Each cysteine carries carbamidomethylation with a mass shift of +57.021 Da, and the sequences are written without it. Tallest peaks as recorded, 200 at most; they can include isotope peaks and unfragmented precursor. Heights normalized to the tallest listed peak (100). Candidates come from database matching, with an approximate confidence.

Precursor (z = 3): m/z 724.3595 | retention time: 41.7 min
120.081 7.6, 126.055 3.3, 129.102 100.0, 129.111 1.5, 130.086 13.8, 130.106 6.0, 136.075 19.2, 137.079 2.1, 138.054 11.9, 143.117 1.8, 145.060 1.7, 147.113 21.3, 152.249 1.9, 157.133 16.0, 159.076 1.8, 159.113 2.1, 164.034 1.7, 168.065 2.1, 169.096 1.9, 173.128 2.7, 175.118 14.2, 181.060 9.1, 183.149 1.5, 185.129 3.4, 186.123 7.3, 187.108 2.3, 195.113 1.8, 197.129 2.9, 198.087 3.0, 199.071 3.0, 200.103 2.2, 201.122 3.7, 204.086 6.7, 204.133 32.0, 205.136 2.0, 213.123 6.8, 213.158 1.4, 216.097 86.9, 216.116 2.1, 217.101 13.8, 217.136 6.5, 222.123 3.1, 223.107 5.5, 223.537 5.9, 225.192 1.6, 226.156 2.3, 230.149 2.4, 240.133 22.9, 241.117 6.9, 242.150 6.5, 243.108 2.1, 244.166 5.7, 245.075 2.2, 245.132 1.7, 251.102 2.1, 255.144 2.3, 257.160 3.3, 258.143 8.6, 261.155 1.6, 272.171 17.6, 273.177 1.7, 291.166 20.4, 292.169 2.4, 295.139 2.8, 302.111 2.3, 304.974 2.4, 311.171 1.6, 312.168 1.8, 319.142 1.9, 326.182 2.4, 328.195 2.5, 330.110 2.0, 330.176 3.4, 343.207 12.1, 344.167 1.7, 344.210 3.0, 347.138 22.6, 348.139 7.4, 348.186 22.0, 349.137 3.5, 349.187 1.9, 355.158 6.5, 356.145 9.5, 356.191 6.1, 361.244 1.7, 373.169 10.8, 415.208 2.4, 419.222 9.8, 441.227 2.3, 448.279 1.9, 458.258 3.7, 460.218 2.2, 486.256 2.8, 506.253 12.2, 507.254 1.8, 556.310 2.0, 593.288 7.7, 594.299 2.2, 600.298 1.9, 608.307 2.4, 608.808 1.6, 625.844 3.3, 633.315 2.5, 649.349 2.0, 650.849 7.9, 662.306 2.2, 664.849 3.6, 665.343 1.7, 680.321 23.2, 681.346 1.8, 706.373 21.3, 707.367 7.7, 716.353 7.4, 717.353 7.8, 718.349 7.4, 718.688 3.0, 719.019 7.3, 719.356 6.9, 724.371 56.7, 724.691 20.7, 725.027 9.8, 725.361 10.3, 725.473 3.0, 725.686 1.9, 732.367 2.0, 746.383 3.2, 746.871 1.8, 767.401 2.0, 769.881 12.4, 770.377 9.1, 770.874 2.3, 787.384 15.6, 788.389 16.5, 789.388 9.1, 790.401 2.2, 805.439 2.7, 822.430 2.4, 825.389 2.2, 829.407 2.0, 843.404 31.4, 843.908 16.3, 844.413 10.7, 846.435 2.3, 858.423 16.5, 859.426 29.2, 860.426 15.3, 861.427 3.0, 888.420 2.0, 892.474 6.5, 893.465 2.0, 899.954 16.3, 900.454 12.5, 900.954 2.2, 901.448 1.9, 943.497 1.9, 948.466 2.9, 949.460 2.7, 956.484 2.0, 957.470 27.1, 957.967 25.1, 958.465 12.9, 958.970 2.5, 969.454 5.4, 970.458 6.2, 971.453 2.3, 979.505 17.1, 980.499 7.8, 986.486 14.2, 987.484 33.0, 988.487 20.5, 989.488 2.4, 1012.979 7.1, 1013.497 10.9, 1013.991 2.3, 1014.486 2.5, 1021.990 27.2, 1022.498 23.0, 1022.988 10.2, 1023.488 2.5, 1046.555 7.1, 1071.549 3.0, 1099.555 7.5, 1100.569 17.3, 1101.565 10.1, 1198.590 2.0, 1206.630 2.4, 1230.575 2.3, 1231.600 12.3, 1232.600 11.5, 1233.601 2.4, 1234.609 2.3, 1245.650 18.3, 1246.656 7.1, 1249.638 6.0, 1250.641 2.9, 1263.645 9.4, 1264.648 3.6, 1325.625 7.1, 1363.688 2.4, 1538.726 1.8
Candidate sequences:
#1 KEDLFGRPSQGLYSSSAGSGK | confident
Modified residues: none
Chemical formula: C93H147N27O33
Theoretical neutral mass: 2170.0655 Da
Share of listed intensity explained: 48%
Taxon: Mus musculus
Precursor neutral mass: 2170.057 Da
Peak labels:
129.102: y1-H2O
216.097: internal-SAG
204.133: y2
843.404: y17++
1021.990: y20++
957.470: y19++
957.967: y19++ iso1
680.321: y8
1022.498: y20++ iso1
240.133: b2-H2O
348.186: y4
147.113: y1
291.166: y3
136.075: immonium Y
843.908: y17++ iso1
899.954: y18++
130.086: y1-NH3
217.101: internal-SAG iso1
958.465: y19++ iso2
900.454: y18++ iso1
769.881: y16++
506.253: y6
1013.497: y11
373.169: b3
844.413: y17++ iso2
419.222: y5
356.145: b3-NH3
770.377: y16++ iso1
258.143: b2
593.288: y7
120.081: immonium F
186.123: y2-H2O
1012.979: b20++
1325.625: y14
241.117: b2-NH3
355.158: b3-H2O
130.106: y1-H2O iso1
458.258: a4
664.849: b12++
330.176: y4-H2O
746.383: b13++
198.087: internal-SAG-H2O
948.466: y19-H2O++
486.256: b4
958.970: y19++ iso3
633.315: b5
608.307: b11++
292.169: y3 iso1
230.149: a2
415.208: b7-NH3++
846.435: b7
770.874: y16++ iso2
187.108: y2-NH3
900.954: y18++ iso2
662.306: y8-H2O
137.079: immonium Y iso1
732.367: y15-H2O++
829.407: b7-NH3
1198.590: b11-NH3
205.136: y2 iso1
349.187: y4 iso1
943.497: b8
901.448: y18++ iso3
507.254: y6 iso1
1538.726: y16
608.808: b11++ iso1
129.111: immonium R
Probable co-eluting peptide: AIGGGLSSVGGGSSTIK (2+), giving b2 185.129, b3 242.150, b5 356.191, y3 361.244, b7 556.310, y7 649.349, y8 706.373, y9 805.439, y10 892.474, y11 979.505, y14 1206.630, y15 1263.645

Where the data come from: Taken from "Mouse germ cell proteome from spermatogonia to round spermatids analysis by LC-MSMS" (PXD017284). The sample under study is from Mus musculus. Recorded for this sample: material: male germ cells; fraction: fraction 4. Enzyme: trypsin. Instrument: Q Exactive HF, HCD.